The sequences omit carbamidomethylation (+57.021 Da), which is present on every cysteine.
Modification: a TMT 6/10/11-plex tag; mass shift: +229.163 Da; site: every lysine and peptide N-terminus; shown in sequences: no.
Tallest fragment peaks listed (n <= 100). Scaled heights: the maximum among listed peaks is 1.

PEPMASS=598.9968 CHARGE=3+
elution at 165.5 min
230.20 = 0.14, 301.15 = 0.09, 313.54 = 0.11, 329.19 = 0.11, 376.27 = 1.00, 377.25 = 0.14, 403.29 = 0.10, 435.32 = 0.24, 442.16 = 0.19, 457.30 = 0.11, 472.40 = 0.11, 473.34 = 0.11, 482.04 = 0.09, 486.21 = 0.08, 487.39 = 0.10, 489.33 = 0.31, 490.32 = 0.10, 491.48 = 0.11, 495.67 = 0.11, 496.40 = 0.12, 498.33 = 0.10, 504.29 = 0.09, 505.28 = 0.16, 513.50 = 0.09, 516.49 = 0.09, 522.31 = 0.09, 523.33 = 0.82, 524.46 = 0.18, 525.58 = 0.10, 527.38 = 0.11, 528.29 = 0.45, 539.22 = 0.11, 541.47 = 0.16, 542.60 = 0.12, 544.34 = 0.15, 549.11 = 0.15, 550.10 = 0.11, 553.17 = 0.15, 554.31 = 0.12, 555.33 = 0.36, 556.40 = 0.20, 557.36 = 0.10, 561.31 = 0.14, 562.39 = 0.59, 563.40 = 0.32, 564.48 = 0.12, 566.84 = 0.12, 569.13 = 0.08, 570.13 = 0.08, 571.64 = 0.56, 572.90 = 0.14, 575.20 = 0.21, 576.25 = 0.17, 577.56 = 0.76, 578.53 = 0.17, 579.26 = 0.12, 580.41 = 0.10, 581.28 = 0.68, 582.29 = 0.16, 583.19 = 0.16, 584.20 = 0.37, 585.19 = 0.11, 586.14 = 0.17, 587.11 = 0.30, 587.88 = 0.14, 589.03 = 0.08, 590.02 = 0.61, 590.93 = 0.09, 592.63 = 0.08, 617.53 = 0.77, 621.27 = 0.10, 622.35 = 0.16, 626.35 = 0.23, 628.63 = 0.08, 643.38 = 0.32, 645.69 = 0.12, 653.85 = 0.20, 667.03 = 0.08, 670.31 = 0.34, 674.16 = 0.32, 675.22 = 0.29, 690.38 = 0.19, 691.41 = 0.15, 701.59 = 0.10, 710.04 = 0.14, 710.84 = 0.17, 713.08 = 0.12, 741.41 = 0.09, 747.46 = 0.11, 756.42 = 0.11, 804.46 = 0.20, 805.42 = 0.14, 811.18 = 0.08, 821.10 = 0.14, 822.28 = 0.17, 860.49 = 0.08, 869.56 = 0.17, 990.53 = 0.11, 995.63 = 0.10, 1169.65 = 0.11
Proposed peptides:
1) AYLLGGWNEGEK - 0.99
PTMs: only the fixed ones | Bond coverage: 9 of 11 | Organism: Mus musculus | Observed mass: 1793.969 Da | Stretches of unproven order: Y2-L3, N8-E9
Peaks accounted for: 376.27 y_1, 617.53 b_9^2, 577.56 b_3, 562.39 y_3, 804.46 b_6, 690.38 b_4, 578.53 b_3 13C, 505.28 y_2, 553.17 b_8^2 or y_8^2, 377.25 y_1 13C, 747.46 b_5, 990.53 b_7, 301.15 b_1

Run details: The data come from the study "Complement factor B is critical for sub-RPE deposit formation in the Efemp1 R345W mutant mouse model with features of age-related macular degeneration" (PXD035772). Species of origin: Mus musculus. Proteins were cut into peptides with trypsin. Instrument used: Orbitrap Fusion Lumos. Fragmentation used: CID. Fragment masses are of low resolution, good to about 0.5 m/z.